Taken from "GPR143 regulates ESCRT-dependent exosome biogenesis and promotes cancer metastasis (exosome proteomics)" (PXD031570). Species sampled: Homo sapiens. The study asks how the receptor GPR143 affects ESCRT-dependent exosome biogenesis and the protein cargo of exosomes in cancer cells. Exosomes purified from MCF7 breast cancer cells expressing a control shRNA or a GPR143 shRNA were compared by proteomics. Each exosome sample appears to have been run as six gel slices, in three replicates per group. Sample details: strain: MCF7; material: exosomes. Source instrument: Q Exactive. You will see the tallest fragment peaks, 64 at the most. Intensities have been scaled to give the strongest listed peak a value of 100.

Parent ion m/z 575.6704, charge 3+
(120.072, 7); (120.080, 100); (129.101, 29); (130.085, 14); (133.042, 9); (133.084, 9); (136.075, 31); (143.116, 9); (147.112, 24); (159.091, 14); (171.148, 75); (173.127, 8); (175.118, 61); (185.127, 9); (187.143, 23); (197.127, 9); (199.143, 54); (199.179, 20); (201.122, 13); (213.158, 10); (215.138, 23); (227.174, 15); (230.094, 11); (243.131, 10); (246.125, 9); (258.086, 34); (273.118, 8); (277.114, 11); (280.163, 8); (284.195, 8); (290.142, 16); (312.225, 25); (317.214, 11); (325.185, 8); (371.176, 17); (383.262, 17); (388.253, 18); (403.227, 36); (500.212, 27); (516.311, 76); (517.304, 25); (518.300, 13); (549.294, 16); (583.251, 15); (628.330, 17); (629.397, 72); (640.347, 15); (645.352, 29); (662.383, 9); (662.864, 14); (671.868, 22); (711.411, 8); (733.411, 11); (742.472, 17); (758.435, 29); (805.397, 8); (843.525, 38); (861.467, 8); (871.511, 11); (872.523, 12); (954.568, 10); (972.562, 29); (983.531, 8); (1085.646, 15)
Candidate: VVLAPC(+57.02)IETLILLDR [0.99]
Mods: carbamidomethylation on C6
Elemental formula: C78H137N19O22S
Monoisotopic mass: 1723.9906 Da
Precursor error: -0.7 ppm
Intensity explained: 60%
Bonds covered: 12 of 14
Protein: Probable methyltransferase-like protein 25 (METTL25, Q8N6Q8)
Protein positions: 552-566
Species: Homo sapiens
Neutral mass: 1723.989 Da
Ion assignments:
  133.042 immonium C(cam)
  171.148 a2
  175.118 y1
  185.127 int. LA
  187.143 int. TL-CO
  197.127 int. TL-H2O
  199.143 b2
  199.179 int. LI-CO
  213.158 int. VL
  215.138 int. TL
  227.174 int. LI
  230.094 int. PC(+57.02)-CO
  243.131 int. IE
  258.086 int. PC(+57.02)
  273.118 y2-NH3
  284.195 int. VLA
  290.142 y2
  312.225 b3
  371.176 int. PC(+57.02)I
  383.262 b4
  403.227 y3
  500.212 int. PC(+57.02)IE
  516.311 y4
  629.397 y5
  640.347 b6
  662.864 y11-H2O²⁺
  671.868 y11²⁺
  742.472 y6
  843.525 y7
  954.568 y8-H2O
  972.562 y8
  1085.646 y9